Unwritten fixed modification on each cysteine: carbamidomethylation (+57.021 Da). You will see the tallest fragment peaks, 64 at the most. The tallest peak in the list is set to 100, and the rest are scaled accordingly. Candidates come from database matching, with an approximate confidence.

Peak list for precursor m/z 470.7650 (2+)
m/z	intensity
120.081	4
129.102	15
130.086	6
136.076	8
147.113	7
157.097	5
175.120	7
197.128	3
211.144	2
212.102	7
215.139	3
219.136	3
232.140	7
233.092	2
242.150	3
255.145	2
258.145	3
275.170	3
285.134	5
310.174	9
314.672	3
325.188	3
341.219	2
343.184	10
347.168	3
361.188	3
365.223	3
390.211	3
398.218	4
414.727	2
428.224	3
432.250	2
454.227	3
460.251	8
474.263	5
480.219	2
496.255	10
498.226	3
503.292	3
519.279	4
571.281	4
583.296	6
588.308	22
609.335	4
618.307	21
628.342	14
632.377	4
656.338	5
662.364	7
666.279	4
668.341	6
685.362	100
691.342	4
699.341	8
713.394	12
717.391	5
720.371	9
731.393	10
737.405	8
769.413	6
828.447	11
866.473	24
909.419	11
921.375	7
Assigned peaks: {"175.12": "y(1) +R", "232.14": "y(2) +G", "474.26": "y(4) +LE", "588.31": "y(5) +N", "685.36": "y(6) +P", "343.18": "y(6)++", "157.10": "b(2) +GV", "571.28": "y(5)-NH3", "668.34": "y(6)-NH3", "866.47": "y(8)-NH3", "129.10": "a(2)", "197.13": "internal VP", "212.10": "internal PN", "325.19": "internal PNL", "454.23": "internal PNLE"}
Best hit: GVVPNLEGR
Probability: 99%
Mods: none
Calculated monoisotopic mass: 939.5138 Da
Error: +1.8 ppm
Share of listed intensity explained: 44%
Bonds covered: 6 of 8
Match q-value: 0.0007
Source protein: NADPH:adrenodoxin oxidoreductase, mitochondrial (CHLRE_13g562550v5, A0A2K3CZ17)
Species: Chlamydomonas reinhardtii
Residues the ladder does not order: G1-V2, L6-E7

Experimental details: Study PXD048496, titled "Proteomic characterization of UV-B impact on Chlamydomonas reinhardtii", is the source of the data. Species of origin: Chlamydomonas reinhardtii. Protease used: trypsin. The instrument in this experiment was Q Exactive HF.